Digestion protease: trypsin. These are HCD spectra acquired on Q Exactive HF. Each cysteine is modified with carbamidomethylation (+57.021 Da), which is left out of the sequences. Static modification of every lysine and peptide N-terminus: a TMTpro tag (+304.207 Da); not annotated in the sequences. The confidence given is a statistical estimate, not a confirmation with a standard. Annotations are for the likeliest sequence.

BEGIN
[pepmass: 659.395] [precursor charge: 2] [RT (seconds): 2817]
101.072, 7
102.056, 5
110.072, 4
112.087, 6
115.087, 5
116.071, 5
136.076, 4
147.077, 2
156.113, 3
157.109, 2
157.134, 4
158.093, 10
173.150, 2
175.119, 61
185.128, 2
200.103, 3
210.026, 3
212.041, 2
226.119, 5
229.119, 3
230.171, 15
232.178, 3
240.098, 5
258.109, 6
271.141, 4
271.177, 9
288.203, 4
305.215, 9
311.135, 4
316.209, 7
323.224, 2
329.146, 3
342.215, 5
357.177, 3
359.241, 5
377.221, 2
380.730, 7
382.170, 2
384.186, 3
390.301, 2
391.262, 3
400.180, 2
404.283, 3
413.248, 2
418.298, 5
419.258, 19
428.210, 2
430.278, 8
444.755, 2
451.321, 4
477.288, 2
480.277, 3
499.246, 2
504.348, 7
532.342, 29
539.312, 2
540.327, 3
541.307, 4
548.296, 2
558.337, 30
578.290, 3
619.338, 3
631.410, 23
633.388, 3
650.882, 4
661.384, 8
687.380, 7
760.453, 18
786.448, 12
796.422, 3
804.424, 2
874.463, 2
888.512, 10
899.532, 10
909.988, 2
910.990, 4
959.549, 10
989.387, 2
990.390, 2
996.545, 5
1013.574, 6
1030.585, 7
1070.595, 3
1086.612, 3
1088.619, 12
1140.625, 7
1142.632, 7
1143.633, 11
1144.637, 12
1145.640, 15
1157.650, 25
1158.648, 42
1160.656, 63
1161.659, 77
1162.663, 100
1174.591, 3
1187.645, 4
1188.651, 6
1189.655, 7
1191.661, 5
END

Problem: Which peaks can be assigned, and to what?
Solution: 175.119 = y1, 288.203 = y2, 359.241 = y3, 430.278 = y4, 558.337 = y5, 687.380 = y6, 786.448 = y7, 899.532 = y8, 419.258 = b1, 532.342 = b2, 631.410 = b3, 760.453 = b4, 888.512 = b5, 959.549 = b6, 1030.585 = b7, 157.109 = y1-H2O, 158.093 = y1-NH3, 271.177 = y2-NH3, 342.215 = y3-NH3, 413.248 = y4-NH3, 541.307 = y5-NH3, 391.262 = a1, 504.348 = a2, 650.882 = prec-NH3^2+, 271.141 = internal QAA, 311.135 = internal EQA-H2O, 329.146 = internal EQA, 357.177 = internal VEQ, 400.180 = internal EQAA, 101.072 = Q immonium, 102.056 = E immonium, 112.087 = R-NH3 immonium, 305.215 = cleaved tag

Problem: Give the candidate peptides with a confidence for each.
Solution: NIVEQAAIR 0.99

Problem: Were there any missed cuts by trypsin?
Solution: The peptide contains none.

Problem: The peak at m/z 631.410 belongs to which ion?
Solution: Assignment for m/z 631.410: b3, i.e. the first 3 residues (NIV), charge 1+.